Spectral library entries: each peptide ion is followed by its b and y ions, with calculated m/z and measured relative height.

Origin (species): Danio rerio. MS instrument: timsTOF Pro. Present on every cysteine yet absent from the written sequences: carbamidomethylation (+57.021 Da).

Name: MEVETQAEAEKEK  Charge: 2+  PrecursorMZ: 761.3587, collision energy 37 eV
'261.090': 58.7 <b2> | '276.155': 55.0 <y2> | '360.159': 98.7 <b3> | '404.250': 18.8 <y3> | '489.201': 25.0 <b4> | '533.293': 12.5 <y4> |
'590.249': 100.0 <b5> | '604.330': 30.0 <y5> | '718.308': 31.2 <b6> | '733.373': 28.8 <y6> | '789.345': 13.7 <b7> | '804.410': 42.5 <y7> |
'918.387': 12.5 <b8> | '932.468': 65.0 <y8> | '1033.516': 55.0 <y9> | '1162.559': 37.5 <y10> | '1261.627': 12.5 <y11>

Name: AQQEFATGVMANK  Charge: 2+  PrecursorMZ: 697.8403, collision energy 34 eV
'261.156': 38.5 <y2> | '328.162': 76.9 <b3> | '332.193': 66.2 <y3> | '457.204': 66.2 <b4> | '463.233': 23.1 <y4> | '562.302': 100.0 <y5> |
'604.273': 67.7 <b5> | '619.323': 43.1 <y6> | '675.310': 35.4 <b6> | '720.371': 89.2 <y7> | '776.357': 75.4 <b7> | '791.408': 33.8 <y8> |
'938.476': 35.4 <y9> | '1067.519': 70.8 <y10> | '1195.578': 47.7 <y11>

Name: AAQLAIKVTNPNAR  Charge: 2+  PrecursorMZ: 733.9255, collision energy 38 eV
'271.140': 52.6 <b3> | '384.224': 33.3 <b4> | '455.261': 38.6 <b5> | '457.252': 45.6 <y4> | '568.345': 17.5 <b6> | '571.295': 38.6 <y5> |
'672.342': 79.0 <y6> | '696.440': 71.9 <b7> | '771.411': 70.2 <y7> | '795.509': 100.0 <b8> | '899.506': 87.7 <y8> | '1012.590': 19.3 <y9> |
'1083.627': 22.8 <y10>

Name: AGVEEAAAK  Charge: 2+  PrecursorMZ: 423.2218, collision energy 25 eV
'289.187': 54.2 <y3> | '360.224': 65.3 <y4> | '486.219': 51.4 <b5> | '489.267': 91.7 <y5> | '618.309': 100.0 <y6> | '628.294': 27.8 <b7> |
'717.378': 61.1 <y7> | '774.399': 45.8 <y8>

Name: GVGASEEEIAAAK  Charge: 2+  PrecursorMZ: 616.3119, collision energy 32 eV
'214.119': 62.5 <b3> | '285.156': 63.5 <b4> | '289.187': 53.9 <y3> | '360.224': 80.8 <y4> | '473.308': 51.0 <y5> | '501.230': 25.0 <b6> |
'602.351': 13.5 <y6> | '630.273': 9.6 <b7> | '731.393': 100.0 <y7> | '759.316': 28.9 <b8> | '860.436': 77.9 <y8> | '947.468': 54.8 <y9> |
'1014.474': 34.6 <b11> | '1018.505': 32.7 <y10> | '1075.527': 47.1 <y11> | '1085.511': 21.2 <b12>